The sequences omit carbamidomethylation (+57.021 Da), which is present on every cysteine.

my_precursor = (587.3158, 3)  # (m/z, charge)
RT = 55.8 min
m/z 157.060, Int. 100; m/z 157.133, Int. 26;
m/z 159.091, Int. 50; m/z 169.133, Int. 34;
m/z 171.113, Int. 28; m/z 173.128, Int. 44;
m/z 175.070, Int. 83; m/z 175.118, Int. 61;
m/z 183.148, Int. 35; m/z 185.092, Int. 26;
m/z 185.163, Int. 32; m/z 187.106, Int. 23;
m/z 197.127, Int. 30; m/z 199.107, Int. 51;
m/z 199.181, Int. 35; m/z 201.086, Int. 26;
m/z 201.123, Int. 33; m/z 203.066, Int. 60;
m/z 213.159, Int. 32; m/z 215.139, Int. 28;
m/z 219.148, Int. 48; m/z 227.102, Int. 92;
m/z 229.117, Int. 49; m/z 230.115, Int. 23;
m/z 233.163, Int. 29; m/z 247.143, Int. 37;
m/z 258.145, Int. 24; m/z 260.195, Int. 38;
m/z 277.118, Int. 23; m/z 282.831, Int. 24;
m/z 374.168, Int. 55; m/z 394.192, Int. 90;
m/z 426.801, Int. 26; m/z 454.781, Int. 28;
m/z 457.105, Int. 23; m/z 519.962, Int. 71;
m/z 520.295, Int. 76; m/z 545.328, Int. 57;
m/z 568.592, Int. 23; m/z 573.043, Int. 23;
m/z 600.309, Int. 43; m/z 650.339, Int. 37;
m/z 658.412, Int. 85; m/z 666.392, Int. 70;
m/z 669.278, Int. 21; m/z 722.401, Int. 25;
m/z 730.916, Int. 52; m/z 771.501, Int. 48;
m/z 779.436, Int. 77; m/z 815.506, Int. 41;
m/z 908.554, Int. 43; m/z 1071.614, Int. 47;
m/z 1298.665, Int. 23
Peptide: SDPEFLYHILGEVIK
ID confidence: 99%
Elemental formula: C83H126N18O24; Theoretical neutral mass: 1758.9192 Da; Mass error: +3.6 ppm; Bond coverage: 9 of 14; Observed mass: 1758.926 Da; Residues whose order the peaks leave open: S1-D2, F5-L6, G11-V13, I14-K15
Fragment assignments: 260.195 y2 | 545.328 y5 | 658.412 y6 | 771.501 y7 | 908.554 y8 | 454.781 y8++ | 1071.614 y9 | 666.392 y11++ | 730.916 y12++ | 779.436 y13++ | 519.962 y13+++ | 203.066 b2 | 722.401 y12-NH3++ | 175.070 a2 | 374.168 PEF internal | 520.295 y13+++ isotope

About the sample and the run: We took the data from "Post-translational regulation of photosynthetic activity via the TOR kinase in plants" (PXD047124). The sample originates from Nicotiana benthamiana. The study asks how TOR kinase regulates the chloroplast ppGpp synthase RSH3. Proteomic runs in Nicotiana benthamiana leaves test proximity labelling of proteins by TurboID-LST8 against a TurboID-YFP control (with or without co-expressed RSH3-GFP, 30 min or 2 h biotin). They also map phosphosites on immunoprecipitated RSH3 N-terminal region-GFP after TOR inhibition with AZD-8055 or a mock control. Protease: trypsin. Spectra were acquired by HCD fragmentation; the instrument was Q Exactive.